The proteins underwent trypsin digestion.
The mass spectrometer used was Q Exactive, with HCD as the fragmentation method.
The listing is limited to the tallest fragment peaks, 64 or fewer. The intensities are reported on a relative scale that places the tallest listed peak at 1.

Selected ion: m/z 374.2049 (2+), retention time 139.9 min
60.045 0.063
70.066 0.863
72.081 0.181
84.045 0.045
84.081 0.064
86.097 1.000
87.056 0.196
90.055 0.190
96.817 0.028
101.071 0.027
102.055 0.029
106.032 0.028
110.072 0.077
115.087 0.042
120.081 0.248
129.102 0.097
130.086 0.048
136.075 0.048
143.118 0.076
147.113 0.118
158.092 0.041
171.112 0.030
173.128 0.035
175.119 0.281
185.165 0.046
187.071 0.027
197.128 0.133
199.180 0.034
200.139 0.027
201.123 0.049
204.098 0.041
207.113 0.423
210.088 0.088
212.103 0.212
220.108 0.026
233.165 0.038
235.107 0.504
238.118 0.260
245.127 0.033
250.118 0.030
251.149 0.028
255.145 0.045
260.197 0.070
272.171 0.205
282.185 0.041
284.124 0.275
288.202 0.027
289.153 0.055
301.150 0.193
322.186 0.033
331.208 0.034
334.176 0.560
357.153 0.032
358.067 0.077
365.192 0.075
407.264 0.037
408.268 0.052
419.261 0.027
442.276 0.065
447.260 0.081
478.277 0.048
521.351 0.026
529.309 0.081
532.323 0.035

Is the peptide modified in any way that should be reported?
No, none.

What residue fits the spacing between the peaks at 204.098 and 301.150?
The spacing comes out at 97.052. That corresponds to proline (P), residue mass 97.053.

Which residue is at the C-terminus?
Alanine, written A.

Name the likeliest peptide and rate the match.
SFVLPNA
Confidence in the match: 0.90

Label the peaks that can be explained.
y1 at 90.055; y2 at 204.098; y3 at 301.150; b2 at 235.107; b3 at 334.176; b4 at 447.260; y2-NH3 at 187.071; y3-NH3 at 284.124; a1 at 60.045; a2 at 207.113; internal-PN at 212.103; Imm-P at 70.066; Imm-V at 72.081; Imm-L/I at 86.097; Imm-N at 87.056; Imm-F at 120.081

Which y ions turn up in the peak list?
y1, y2 and y3.